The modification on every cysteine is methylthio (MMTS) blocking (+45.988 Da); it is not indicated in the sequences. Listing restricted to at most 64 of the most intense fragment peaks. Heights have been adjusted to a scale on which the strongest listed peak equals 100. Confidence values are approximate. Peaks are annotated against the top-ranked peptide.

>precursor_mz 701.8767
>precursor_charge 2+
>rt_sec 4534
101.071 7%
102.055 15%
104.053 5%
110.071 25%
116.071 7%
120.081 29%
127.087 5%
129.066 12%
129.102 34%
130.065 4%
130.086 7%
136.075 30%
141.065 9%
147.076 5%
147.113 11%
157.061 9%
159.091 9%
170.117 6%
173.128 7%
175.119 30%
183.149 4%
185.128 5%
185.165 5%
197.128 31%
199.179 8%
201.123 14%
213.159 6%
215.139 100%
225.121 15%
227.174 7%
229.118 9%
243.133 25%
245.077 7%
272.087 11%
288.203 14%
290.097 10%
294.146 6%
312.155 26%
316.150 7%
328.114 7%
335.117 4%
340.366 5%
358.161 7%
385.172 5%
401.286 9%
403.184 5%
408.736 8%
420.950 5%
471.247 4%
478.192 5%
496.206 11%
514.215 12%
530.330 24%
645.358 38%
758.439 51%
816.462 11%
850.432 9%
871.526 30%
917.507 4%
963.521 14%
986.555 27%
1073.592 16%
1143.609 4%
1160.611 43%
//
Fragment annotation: 175.119 -> y1+ +R | 288.203 -> y2+ +L | 401.286 -> y3+ +I | 530.330 -> y4+ +E | 645.358 -> y5+ +D | 758.439 -> y6+ +L | 871.526 -> y7+ +L | 986.555 -> y8+ +D | 1073.592 -> y9+ +S | 1160.611 -> y10+ +S | 243.133 -> b2+ +EL | 225.121 -> b2-H2O+ | 312.155 -> b3-H2O+ | 514.215 -> b5-H2O+ | 102.055 -> a1+ | 215.139 -> a2+ | 173.128 -> int. LS-CO | 199.179 -> int. LL-CO | 201.123 -> int. LS | 227.174 -> int. LL | 229.118 -> int. DL | 245.077 -> int. DE | 272.087 -> int. SSD-H2O | 290.097 -> int. SSD | 316.150 -> int. SDL | 358.161 -> int. LDE | 403.184 -> int. LSSD | 471.247 -> int. LLDE
Match: ELSSDLLDEILR (0.99)
Modified residues: none
Elemental formula: C60H103N15O23
Order not shown by the fragments: E1-L2

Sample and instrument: The sample was prepared from Diaphorina citri. The study compares protein profiles of blue and non-blue (gray and yellow) color morphs of the Asian citrus psyllid, which differ in flight capacity and in how efficiently they transmit the Huanglongbing-associated bacterium. It also asks how infection with that bacterium changes the abundance of immunity-related proteins in each morph. Protein cleavage by trypsin. For these measurements the instrument was Q Exactive.